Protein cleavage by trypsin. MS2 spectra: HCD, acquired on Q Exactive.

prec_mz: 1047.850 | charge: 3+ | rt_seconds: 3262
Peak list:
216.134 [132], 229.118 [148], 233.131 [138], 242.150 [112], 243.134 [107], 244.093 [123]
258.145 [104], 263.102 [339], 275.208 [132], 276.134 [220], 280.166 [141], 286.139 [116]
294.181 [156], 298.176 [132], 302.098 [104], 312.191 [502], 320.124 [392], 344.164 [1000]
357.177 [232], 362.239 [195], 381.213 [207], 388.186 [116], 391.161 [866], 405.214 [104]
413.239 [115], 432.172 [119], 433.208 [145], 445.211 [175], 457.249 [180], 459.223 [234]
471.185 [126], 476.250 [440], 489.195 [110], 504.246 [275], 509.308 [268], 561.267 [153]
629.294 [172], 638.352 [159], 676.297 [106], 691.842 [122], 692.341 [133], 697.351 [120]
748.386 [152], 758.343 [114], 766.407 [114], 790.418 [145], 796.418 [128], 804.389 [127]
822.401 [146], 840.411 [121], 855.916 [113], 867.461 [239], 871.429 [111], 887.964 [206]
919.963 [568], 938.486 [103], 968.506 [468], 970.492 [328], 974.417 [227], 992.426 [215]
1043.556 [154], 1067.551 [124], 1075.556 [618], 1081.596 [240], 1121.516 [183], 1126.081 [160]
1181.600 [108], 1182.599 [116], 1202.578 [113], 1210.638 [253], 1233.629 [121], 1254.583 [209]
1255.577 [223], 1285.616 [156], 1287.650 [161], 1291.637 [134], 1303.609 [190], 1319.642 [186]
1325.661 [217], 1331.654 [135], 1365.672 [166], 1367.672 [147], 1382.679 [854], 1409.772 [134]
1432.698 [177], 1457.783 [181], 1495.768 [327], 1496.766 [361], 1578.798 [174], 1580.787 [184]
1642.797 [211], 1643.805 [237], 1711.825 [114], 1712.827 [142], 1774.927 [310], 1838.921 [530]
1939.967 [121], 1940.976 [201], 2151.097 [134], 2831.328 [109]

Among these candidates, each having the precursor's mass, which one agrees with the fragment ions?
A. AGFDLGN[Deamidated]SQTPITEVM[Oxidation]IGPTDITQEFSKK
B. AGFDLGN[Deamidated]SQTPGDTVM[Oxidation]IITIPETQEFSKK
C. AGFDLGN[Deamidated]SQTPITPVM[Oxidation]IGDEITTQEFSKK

C

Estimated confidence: near certain
Matched peaks: 216.134: int SK | 229.118: int DL | 243.134: int EI | 263.102: int FD | 275.208: y2 | 276.134: b3 | 280.166: int TPV-18 | 286.139: int DLG | 294.181: int TPI-18 | 298.176: int TPV | 302.098: int GDE | 312.191: int TPI | 320.124: int GFD | 344.164: int PVM[Oxidation] | 362.239: y3 | 391.161: b4 | 413.239: int TPIT | 432.172: int N[Deamidated]SQT | 433.208: int GFDL | 445.211: int TPVM[Oxidation] | 457.249: int PVM[Oxidation]I | 476.250: a5 | 504.246: b5 | 509.308: y4 | 561.267: b6 | 629.294: int PVM[Oxidation]IGD | 638.352: y5 | 676.297: b7 | 691.842: y12^2 | 692.341: y12^2+i | 748.386: y13^2 | 766.407: y6 | 867.461: y7 | 871.429: y15^2 | 887.964: y16-64^2 | 919.963: y16^2 | 938.486: y17-64^2 | 968.506: y8 | 970.492: y17^2 | 974.417: b10-18 | 992.426: b10 | 1043.556: y19-64^2 | 1075.556: y19^2 | 1081.596: y9 | 1126.081: y20^2 | 1181.600: y21-17^2 | 1202.578: b12 | 1210.638: y10 | 1233.629: y22^2 | 1285.616: b13-18 | 1287.650: y24-64^2 | 1303.609: b13 | 1319.642: y24^2 | 1325.661: y11 | 1367.672: y25-17^2 | 1382.679: y12 | 1495.768: y13 | 1496.766: y13+i | 1578.798: y14-64 | 1642.797: y14 | 1643.805: y14+i | 1774.927: y16-64 | 1838.921: y16 | 1939.967: y17 | 1940.976: y17+i